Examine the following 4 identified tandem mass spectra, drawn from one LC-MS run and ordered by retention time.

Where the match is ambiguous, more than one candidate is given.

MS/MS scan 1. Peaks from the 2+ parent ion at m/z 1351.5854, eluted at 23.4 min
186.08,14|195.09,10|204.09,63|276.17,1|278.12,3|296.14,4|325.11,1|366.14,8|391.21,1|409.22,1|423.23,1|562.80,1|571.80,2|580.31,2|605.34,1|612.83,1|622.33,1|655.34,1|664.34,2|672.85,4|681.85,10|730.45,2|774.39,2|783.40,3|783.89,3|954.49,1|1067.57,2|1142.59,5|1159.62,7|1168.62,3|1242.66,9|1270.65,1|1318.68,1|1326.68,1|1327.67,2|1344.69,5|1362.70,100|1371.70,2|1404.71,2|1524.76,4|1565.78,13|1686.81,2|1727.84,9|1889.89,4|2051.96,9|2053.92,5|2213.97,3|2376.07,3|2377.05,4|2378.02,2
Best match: GHTLTLN(HexNAc2Hex7)FTR at M+2
Probability: 0.90
Modified residues: an N-glycan of composition HexNAc2Hex7 on N7
Ion assignments:
276.17: y2
423.23: y3
195.09: b2
296.14: b3
409.22: b4
278.12: b3-H2O
391.21: b4-H2O
605.34: b6-H2O
186.08: ox HexNAc-H2O
204.09: ox HexNAc
366.14: ox HexHexNAc
580.31: Y0++
681.85: Y1++
783.40: Y2++
1159.62: Y0
1362.70: Y1
1565.78: Y2
1727.84: Y3
1889.89: Y4
783.89: Y2++ isotope

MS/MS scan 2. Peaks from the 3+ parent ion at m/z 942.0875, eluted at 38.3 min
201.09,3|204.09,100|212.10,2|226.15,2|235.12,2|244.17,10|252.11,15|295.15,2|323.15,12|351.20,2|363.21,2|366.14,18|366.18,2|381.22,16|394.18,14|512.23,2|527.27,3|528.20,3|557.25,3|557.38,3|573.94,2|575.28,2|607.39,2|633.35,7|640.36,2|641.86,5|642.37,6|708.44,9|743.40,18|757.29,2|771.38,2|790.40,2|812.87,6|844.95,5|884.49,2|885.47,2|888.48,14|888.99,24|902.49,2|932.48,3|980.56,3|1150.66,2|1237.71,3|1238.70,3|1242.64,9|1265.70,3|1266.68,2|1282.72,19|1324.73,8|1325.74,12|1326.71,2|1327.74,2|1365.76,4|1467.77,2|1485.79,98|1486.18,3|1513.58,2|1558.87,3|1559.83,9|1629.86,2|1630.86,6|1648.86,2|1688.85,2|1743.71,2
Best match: AEFNITLIHPK plus an N-glycan near 1541 Da; its composition is open, taking the precursor as the M+1 isotope peak
Probability: 0.90
Ion assignments:
244.17: y2
381.22: y3
607.39: y5
708.44: y6
201.09: b2
575.28: b5
902.49: b8
226.15: y2-H2O
363.21: y3-H2O
884.49: b8-H2O
885.47: b8-NH3
204.09: ox HexNAc
366.14: ox HexHexNAc
528.20: ox Hex2HexNAc
641.86: Y0++
743.40: Y1++
844.95: Y2++
1282.72: Y0
1485.79: Y1
1688.85: Y2
235.12: int. HP
642.37: Y0++ isotope

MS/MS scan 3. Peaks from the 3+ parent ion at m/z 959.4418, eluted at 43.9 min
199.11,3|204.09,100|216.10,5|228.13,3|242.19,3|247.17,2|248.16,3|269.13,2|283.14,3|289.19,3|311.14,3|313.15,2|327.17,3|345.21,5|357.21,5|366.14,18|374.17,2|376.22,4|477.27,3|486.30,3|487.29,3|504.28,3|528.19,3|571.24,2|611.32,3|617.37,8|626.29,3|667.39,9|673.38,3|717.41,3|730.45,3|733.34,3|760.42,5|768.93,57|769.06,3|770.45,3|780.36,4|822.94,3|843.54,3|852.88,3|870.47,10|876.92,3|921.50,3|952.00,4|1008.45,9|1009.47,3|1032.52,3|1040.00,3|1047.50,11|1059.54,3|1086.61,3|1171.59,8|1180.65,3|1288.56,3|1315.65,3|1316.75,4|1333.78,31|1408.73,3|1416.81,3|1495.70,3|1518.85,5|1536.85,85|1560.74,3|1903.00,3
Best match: KLDFIILN(HexNAc2Hex7)ETK at M+2
Probability: 0.90
Modified residues: an N-glycan of composition HexNAc2Hex7 on N8
Ion assignments:
248.16: y2
717.41: y6
242.19: b2
357.21: b3
504.28: b4
617.37: b5
730.45: b6
843.54: b7
1086.61: b9
204.09: ox HexNAc
366.14: ox HexHexNAc
528.19: ox Hex2HexNAc
667.39: Y0++
768.93: Y1++
870.47: Y2++
1032.52: Y4++
1333.78: Y0
1536.85: Y1
228.13: int. LN

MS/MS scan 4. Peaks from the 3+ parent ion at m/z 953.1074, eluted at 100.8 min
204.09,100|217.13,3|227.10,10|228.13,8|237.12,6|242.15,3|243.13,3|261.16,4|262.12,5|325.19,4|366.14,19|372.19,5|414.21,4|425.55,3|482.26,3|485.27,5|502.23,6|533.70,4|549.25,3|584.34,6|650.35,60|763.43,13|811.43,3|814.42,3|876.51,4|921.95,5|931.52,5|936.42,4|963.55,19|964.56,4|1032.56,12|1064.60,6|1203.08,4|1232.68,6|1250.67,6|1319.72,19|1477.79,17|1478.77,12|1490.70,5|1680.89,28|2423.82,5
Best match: LNWTSLLPASFTK carrying about 1378 Da of N-glycan of unsettled composition, taking the precursor as the M+1 isotope peak
Probability: 0.90
Ion assignments:
482.26: y4
650.35: y6
763.43: y7
876.51: y8
963.55: y9
1064.60: y10
1250.67: y11
228.13: b2
414.21: b3
811.43: b7-NH3
204.09: ox HexNAc
366.14: ox HexHexNAc
1477.79: Y0
1680.89: Y1

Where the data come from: The biological material was derived from Homo sapiens. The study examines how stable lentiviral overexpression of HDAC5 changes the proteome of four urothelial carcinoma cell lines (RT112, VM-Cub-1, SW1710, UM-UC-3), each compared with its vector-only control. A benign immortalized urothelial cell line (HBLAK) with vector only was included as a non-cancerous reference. Conditions of this sample: strain: SW1710; material: cultured cells; genotype: empty vector control; health: urothelial carcinoma; medium: DMEM GlutaMAX with 10% fetal calf serum. The protein sample was treated with trypsin for digestion. Recorded with HCD fragmentation (instrument: Q Exactive).